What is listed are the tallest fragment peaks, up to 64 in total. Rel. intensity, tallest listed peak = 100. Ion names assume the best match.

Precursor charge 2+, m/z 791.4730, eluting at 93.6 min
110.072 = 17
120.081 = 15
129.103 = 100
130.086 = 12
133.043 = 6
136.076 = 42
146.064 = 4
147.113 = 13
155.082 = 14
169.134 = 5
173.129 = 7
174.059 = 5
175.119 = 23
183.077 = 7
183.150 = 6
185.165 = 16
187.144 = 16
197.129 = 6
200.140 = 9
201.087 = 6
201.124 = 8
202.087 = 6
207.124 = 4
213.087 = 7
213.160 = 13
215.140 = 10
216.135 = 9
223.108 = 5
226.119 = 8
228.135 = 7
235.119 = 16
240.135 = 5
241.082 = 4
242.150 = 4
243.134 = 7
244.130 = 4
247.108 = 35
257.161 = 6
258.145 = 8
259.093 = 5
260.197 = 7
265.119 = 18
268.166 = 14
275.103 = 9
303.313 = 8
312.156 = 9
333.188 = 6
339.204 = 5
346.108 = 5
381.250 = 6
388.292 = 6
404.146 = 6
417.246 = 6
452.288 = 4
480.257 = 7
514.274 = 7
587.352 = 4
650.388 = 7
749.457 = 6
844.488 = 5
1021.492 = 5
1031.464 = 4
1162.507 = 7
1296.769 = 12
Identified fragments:
| m/z | ion |
|---|---|
| 147.113 | y1 +K |
| 417.246 | y4 +AAQ |
| 587.352 | y6 +AV |
| 844.488 | y9 +SVA |
| 129.103 | y1-H2O |
| 130.086 | y1-NH3 |
| 257.161 | y2-H2O |
| 258.145 | y2-NH3 |
| 650.388 | b7-NH3 |
Likeliest peptide: ASKPGLLASVAAVAAQK
Confidence: highly likely, 90%
PTMs: none
Molecular formula: C70H124N20O21
Monoisotopic mass: 1580.9250 Da
Mass error: +4.1 ppm
Share of listed intensity explained: 24%
Cleavages seen: 4 of 16
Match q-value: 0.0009

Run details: The sample originates from Mus musculus. Experimental condition: strain: C57BL/6J; material: isolated lung alveolar type 2 cells; genotype: wild type (WT/CreERT). Digestion: trypsin. Instrument = Q Exactive HF; fragmentation = HCD.